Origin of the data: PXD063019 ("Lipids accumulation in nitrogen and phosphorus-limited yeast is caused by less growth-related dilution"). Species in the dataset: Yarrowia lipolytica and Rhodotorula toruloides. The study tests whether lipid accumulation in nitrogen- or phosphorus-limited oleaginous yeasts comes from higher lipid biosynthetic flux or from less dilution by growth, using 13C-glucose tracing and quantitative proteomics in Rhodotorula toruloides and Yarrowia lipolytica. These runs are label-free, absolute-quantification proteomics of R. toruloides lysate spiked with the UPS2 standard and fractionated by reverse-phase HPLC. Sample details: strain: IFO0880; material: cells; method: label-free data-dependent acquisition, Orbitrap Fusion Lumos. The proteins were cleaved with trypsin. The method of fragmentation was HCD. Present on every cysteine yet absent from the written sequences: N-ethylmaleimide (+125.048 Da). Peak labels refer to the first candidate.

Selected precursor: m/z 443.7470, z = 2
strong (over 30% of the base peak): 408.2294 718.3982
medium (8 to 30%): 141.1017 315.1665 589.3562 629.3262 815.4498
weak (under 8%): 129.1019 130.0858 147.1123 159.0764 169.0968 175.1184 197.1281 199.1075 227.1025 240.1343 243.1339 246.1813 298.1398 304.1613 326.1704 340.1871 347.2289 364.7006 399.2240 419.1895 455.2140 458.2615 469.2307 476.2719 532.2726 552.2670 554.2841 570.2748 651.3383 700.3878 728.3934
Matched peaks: 408.2294 -> y7²⁺ | 718.3982 -> y6 | 589.3562 -> y5 | 141.1017 -> a2 | 815.4498 -> y7 | 227.1025 -> int. PE | 169.0968 -> b2 | 147.1123 -> y1 | 399.2240 -> y7-H2O²⁺ | 476.2719 -> y4 | 700.3878 -> y6-H2O | 347.2289 -> y3 | 199.1075 -> int. PE-CO | 298.1398 -> b3 | 129.1019 -> y1-H2O | 130.0858 -> y1-NH3 | 246.1813 -> y2 | 340.1871 -> int. PEI | 570.2748 -> int. PEIET | 469.2307 -> int. PEIE | 458.2615 -> y4-H2O | 243.1339 -> int. EI
Matches:
1. APEIETVK	confident
Modifications: none
Formula: C39H67N9O14
Calculated monoisotopic mass: 885.4807 Da
Explained intensity: 78%
Cleavages seen: 7 of 7
Precursor neutral mass: 885.479 Da